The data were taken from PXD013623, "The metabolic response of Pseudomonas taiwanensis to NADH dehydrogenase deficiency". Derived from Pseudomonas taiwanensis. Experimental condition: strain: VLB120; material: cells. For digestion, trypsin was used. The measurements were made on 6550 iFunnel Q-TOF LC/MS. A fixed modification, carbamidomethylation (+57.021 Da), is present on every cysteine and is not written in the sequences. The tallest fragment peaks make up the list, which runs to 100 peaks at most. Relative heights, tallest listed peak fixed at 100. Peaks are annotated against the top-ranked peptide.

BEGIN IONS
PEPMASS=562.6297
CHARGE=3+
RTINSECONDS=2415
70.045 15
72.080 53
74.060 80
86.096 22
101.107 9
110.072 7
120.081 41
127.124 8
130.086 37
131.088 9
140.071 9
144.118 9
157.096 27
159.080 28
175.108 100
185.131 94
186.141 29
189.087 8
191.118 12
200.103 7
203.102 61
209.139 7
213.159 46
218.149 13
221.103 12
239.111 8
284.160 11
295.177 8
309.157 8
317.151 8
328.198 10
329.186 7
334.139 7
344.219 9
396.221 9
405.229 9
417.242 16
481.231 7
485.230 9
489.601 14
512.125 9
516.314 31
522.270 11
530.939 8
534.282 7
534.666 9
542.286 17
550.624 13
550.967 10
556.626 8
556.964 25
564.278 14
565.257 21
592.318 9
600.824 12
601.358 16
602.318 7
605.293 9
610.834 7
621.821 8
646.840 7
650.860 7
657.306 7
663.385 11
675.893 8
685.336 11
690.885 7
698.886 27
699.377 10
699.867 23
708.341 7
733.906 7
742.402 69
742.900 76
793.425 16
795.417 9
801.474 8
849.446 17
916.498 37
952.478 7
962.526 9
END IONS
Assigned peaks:
m/z 175.108: a2
m/z 74.060: y1^2
m/z 742.900: y14^2+i
m/z 742.402: y14^2
m/z 203.102: b2
m/z 72.080: immonium V
m/z 120.081: immonium F
m/z 130.086: y1-NH3
m/z 516.314: y5
m/z 698.886: y13^2
m/z 556.964: precursor-NH3^3
m/z 86.096: immonium L/I
m/z 849.446: y8
m/z 417.242: y4
m/z 218.149: y2
m/z 600.824: y11^2
m/z 663.385: y6
m/z 284.160: int(SPV)
m/z 328.198: y3-H2O
m/z 962.526: y9
m/z 592.318: y11-NH3^2
m/z 131.088: y1-NH3+i
m/z 101.107: immonium K
m/z 605.293: b6-H2O
m/z 556.626: precursor-H2O^3
m/z 189.087: int(TS)
m/z 952.478: b9
m/z 200.103: int(AQ)
m/z 110.072: immonium H
m/z 334.139: int(DAF)
m/z 329.186: y3-NH3
Proposed peptides:
1. TTSPVHTIDAFVAQAK, 0.99
Error: -6.6 ppm
Share of listed intensity explained: 53%
Backbone bonds with an ion: 11 of 15
Protein match: Sodium-extruding oxaloacetate decarboxylase subunit alpha (oadA, A0ABR6V6G1)
Specificity: one end was not made by the enzyme